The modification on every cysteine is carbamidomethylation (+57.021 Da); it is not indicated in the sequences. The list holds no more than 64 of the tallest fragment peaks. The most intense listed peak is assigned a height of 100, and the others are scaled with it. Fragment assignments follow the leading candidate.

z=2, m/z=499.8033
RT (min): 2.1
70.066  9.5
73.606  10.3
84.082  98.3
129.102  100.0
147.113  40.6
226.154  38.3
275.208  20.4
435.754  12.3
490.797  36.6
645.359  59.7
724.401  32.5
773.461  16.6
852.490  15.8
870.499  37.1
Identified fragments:
70.066	immonium P
84.082	immonium K-NH3
129.102	y1-H2O
147.113	y1
226.154	b2
275.208	y2
435.754	y8++
490.797	precursor-H2O++
645.359	y6
724.401	b7
773.461	y7
852.490	b8
870.499	y8
Possible sequences:
* KPKPSGEKK: high, 99%
Modifications: none
Molecular formula: C44H79N13O13
Precursor mass error: +0.0 ppm
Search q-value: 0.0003

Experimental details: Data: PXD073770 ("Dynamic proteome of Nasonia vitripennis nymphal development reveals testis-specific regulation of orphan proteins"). Sampled organism(s): Nasonia vitripennis. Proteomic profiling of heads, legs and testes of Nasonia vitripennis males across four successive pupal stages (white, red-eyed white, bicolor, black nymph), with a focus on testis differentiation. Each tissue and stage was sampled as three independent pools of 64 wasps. The digest was prepared with trypsin. The instrument used was Q Exactive HF.